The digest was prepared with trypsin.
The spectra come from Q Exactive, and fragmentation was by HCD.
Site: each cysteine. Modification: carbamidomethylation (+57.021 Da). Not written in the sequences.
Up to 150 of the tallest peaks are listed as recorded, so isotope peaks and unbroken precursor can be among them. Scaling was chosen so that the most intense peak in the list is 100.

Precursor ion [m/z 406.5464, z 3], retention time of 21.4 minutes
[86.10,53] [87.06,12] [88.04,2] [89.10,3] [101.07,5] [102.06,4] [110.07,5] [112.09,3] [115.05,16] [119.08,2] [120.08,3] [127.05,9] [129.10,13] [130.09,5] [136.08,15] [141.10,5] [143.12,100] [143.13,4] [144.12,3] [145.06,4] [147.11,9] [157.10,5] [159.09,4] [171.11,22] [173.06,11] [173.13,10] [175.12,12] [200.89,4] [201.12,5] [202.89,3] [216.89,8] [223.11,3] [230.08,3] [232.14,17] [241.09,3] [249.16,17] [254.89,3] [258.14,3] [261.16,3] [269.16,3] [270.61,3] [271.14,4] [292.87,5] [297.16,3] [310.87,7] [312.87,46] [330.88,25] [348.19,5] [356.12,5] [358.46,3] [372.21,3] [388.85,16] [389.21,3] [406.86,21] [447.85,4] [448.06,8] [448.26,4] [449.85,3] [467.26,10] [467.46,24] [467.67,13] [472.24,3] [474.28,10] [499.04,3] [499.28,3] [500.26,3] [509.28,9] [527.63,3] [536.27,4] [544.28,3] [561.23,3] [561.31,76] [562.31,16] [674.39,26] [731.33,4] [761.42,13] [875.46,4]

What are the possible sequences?
AVGDGGSISK(+114.04)GR (very strong, 99%)

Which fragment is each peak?
86.10 (Imm-L/I) | 87.06 (int GG-CO) | 88.04 (Imm-D) | 112.09 (Imm-R-NH3) | 115.05 (int GG) | 127.05 (int GS-H2O) | 129.10 (int VG-CO) | 143.12 (a2) | 144.12 (a2 iso1) | 145.06 (int GS) | 157.10 (int VG) | 171.11 (b2) | 173.06 (int GD) | 173.13 (int SI-CO) | 175.12 (y1) | 201.12 (int SI) | 230.08 (int GDG) | 232.14 (y2) | 258.14 (int GSI) | 372.21 (y6-H2O++) | 474.28 (y3) | 544.28 (y4-NH3) | 561.31 (y4) | 562.31 (y4 iso1) | 674.39 (y5) | 761.42 (y6) | 875.46 (y8)